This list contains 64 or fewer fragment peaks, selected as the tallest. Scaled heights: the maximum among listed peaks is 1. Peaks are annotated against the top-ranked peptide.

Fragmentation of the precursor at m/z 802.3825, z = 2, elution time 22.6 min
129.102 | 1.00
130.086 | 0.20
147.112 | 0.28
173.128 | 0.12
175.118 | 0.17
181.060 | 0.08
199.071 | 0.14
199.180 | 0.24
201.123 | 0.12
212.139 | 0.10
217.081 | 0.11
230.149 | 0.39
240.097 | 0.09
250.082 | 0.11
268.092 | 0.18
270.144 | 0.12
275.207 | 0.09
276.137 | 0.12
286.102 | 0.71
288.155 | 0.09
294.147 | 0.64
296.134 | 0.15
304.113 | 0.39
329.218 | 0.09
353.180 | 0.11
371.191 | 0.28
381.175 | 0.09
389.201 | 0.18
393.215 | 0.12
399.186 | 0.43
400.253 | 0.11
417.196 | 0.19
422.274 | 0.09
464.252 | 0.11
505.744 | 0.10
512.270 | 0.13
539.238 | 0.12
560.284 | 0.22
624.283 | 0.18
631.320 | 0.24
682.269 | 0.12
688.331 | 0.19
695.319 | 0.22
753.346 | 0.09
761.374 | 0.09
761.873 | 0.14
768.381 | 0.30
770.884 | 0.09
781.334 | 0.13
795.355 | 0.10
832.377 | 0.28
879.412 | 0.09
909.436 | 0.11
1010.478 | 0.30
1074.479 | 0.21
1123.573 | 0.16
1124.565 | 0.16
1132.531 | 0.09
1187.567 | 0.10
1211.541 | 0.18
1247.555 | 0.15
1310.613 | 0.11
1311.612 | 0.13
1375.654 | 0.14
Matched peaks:
147.11: y1 +K
294.15: y2 +M(+15.99)
393.22: y3 +V
464.25: y4 +A
624.28: y5 +C(+57.02)
695.32: y6 +A
832.38: y7 +H
1074.48: y9 +NQ
1187.57: y10 +L
217.08: b2 +ES
304.11: b3 +S
417.20: b4 +L
909.44: b8
1211.54: b11 +AC(+57.02)A
1310.61: b12 +V
129.10: y1-H2O
130.09: y1-NH3
230.15: y2-CH4SO
276.14: y2-H2O
329.22: y3-CH4SO
400.25: y4-CH4SO
560.28: y5-CH4SO
631.32: y6-CH4SO
768.38: y7-CH4SO
1010.48: y9-CH4SO
199.07: b2-H2O
286.10: b3-H2O
399.19: b4-H2O
512.27: b5-H2O
389.20: a4
270.14: int SSL-H2O
288.16: int SSL
1311.61: b12 M+1
Possible peptides:
1) ESSLLNQHAC(+57.02)AVM(+15.99)K	0.99
Elemental formula: C65H110N20O23S2; Bonds covered: 11 of 13; Source protein: Alpha-fetoprotein (AFP, P02771); Location: 215-228; Species: Homo sapiens; Observed mass: 1602.750 Da

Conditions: Sample: Homo sapiens. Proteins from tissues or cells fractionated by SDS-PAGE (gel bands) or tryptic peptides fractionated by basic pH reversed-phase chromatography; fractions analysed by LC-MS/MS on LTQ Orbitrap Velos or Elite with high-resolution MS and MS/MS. Proteolytic enzyme: trypsin. Acquired with HCD fragmentation.